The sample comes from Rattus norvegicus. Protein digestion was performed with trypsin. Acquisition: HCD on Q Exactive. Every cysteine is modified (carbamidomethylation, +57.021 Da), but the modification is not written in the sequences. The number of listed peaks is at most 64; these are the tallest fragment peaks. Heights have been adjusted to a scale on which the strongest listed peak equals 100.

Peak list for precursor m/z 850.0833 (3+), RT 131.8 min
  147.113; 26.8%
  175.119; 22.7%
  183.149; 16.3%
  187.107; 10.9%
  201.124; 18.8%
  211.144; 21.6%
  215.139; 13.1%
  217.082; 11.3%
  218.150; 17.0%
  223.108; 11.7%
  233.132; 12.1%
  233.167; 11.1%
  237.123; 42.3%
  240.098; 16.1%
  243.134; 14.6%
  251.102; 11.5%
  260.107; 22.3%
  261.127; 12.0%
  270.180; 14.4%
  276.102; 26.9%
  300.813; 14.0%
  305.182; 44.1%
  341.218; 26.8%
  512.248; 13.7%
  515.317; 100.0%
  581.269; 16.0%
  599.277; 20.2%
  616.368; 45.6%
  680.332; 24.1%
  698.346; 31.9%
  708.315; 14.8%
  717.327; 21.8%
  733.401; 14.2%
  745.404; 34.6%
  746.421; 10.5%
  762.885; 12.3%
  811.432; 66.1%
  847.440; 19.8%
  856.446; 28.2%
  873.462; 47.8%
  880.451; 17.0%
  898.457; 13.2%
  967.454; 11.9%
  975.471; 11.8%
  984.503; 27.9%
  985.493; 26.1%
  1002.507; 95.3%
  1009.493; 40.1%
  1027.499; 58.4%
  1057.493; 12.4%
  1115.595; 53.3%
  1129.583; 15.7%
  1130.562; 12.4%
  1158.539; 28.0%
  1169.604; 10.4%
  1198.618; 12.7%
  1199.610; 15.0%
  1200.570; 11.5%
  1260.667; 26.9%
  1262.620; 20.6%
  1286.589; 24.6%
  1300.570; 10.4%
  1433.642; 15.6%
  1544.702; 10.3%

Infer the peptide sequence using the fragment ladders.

The 3+ precursor at m/z 850.0833 corresponds to a neutral mass of 2547.228 Da.

Beginning at water plus a proton (19.018), read the y ions from the C-terminus:
y1 147.113: +128.095 = K
y2 218.150: +71.037 = A
y3 305.182: +87.032 = S
y5 515.317: +210.135 = a gap that may be L/I + P (this step gives no order)
y6 616.368: +101.051 = T
y7 745.404: +129.036 = E
y8 873.462: +128.058 = Q
y9 1002.507: +129.045 = E
y10 1115.595: +113.088 = L/I
y11 1262.620: +147.025 = M(+15.99)
From the last y ion to the intact peptide (MH+): 1285.62 = unidentified residues

Reading the b ions from the N-terminus, with a proton (1.007) as the start:
b(n) 512.248: +511.241 = unidentified residues
b(n) 599.277: +87.029 = S
b(n) 698.346: +99.069 = V
b(n) 811.432: +113.086 = L/I
b(n) 898.457: +87.025 = S
b(n) 1027.499: +129.042 = E
b(n) 1158.539: +131.040 = M
b(n) 1286.589: +128.050 = Q
b(n) 1433.642: +147.053 = M(+15.99)

Combined: (511.241 Da)SVLSEMQM(ox)LEQET(210.135 Da)SAK. These steps give only the mass of each gap. L is written for L/I.

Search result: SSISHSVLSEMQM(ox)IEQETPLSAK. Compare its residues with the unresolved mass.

511.241 = SSISH (calculated 511.239)
210.135 = PL (calculated 210.137)
The peptide's calculated mass is 2547.220 Da.

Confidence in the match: 0.99
Ion assignments: y1 147.113 | int. PL-CO 183.149 | int. SV 187.107 | y2-NH3 201.124 | int. PL 211.144 | int. IE-CO 215.139 | int. SE 217.082 | y2 218.150 | int. M(ox)I-CO 233.132 | int. IE 243.134 | int. MQ 260.107 | int. M(ox)I 261.127 | int. QM(ox) 276.102 | y3 305.182 | b5 512.248 | y5 515.317 | b6-H2O 581.269 | b6 599.277 | y6 616.368 | b7-H2O 680.332 | b7 698.346 | b13-H2O++ 708.315 | b13++ 717.327 | y7 745.404 | b8 811.432 | y8-NH3 856.446 | y8 873.462 | b9-H2O 880.451 | b9 898.457 | y17++ 975.471 | y9-H2O 984.503 | y9-NH3 985.493 | y9 1002.507 | b10-H2O 1009.493 | b10 1027.499 | b19-NH3++ 1057.493 | y10 1115.595 | b11 1158.539 | y11 1262.620 | b12 1286.589 | b13 1433.642